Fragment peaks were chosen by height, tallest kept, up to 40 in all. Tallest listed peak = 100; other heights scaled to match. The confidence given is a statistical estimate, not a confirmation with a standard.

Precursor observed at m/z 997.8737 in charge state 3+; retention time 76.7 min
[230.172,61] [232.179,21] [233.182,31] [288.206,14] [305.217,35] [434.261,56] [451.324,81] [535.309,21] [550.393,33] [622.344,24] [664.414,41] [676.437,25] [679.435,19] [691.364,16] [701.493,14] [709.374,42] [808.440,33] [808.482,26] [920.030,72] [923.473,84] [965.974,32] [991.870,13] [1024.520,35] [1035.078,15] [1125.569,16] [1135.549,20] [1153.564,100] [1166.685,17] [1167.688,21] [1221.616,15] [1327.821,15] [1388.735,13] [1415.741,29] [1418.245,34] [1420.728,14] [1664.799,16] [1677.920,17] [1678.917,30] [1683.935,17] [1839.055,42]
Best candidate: [TMTpro]-ETSSVDTEPGLEDSK[TMTpro]EEVK[TMTpro]
Chance of being right: 0.99
Formula: C109[13C]21H214N24[15N]6O48
Precursor mass error: +8.0 ppm
Matched intensity: 70%
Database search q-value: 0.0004
Neutral mass: 2990.599 Da
Stretches of unproven order: P9-L11, E12-D13, S14-K15
Marked peaks: y1 +K[TMTpro] = 451.32, y2 +V = 550.39, y3 +E = 679.44, y4 +E = 808.48, y6 +SK[TMTpro] = 1327.82, y6^2+ = 664.41, y11 = 1839.06, y11^2+ = 920.03, y13^2+ +TE = 1035.08, b1 +[TMTpro]-E = 434.26, b2 +T = 535.31, b3 +S = 622.34, b4 +S = 709.37, b5 +V = 808.44, b6 +D = 923.47, b7 +T = 1024.52, b8 +E = 1153.56, b11 +PGL = 1420.73, b13 +ED = 1664.80, b17^2+ = 1221.62, b4-H2O = 691.36, b8-H2O = 1135.55, a8 = 1125.57, p-H2O^3+ = 991.87, cleaved tag = 305.22

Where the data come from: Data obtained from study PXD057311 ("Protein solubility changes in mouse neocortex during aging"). The specimen is from Mus musculus. Experimental condition: run type: fraction series; material: neocortex; fraction: basic pH fraction 30. Digestion was done with trypsin. MS/MS on Orbitrap Exploris 480, fragmentation by HCD.